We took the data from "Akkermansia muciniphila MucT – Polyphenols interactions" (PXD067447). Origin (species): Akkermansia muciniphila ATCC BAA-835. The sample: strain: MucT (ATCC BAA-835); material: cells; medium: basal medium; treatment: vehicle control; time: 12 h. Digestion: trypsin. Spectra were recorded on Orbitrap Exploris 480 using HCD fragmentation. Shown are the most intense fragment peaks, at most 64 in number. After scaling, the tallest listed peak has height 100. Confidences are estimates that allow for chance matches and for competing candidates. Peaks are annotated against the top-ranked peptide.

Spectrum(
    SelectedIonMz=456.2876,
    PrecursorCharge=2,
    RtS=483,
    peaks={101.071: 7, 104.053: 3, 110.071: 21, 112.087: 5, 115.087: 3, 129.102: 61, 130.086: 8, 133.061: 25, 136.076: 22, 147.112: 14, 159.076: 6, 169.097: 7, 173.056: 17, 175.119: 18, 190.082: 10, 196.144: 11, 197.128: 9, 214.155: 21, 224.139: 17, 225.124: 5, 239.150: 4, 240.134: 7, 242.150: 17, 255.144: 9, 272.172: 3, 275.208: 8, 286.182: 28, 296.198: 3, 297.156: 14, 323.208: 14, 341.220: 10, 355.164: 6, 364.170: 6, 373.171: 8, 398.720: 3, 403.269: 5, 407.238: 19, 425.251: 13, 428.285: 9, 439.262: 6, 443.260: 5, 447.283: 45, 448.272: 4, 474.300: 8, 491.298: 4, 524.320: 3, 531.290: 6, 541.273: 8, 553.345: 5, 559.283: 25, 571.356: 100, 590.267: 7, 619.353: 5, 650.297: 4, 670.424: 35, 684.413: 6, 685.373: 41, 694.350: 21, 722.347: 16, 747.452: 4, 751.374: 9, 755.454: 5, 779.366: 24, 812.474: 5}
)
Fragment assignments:
* 147.112 = y1+ +K
* 275.208 = y2+ +K
* 403.269 = y3+ +Q
* 474.300 = y4+ +A
* 571.356 = y5+ +P
* 286.182 = y5++
* 670.424 = y6+ +V
* 242.150 = b2+ +QL
* 341.220 = b3+ +V
* 129.102 = y1-H2O+
* 130.086 = y1-NH3+
* 224.139 = b2-H2O+
* 225.124 = b2-NH3+
* 323.208 = b3-H2O+
* 491.298 = b5-H2O+
* 619.353 = b6-H2O+
* 747.452 = b7-H2O+
* 101.071 = a1+
* 214.155 = a2+
* 447.283 = prec-H2O++
* 169.097 = internal-PA
* 197.128 = internal-VP
* 297.156 = internal-PAQ
* 425.251 = internal-PAQK
Assignment: QLVPAQKK (confidence 99%)
Elemental formula: C41H74N12O11 | Theoretical neutral mass: 910.5600 Da | Cleavages seen: 6 of 7 | Protein's organism: Akkermansia muciniphila | Measured neutral mass: 910.561 Da | Order taken from the database: Q1-L2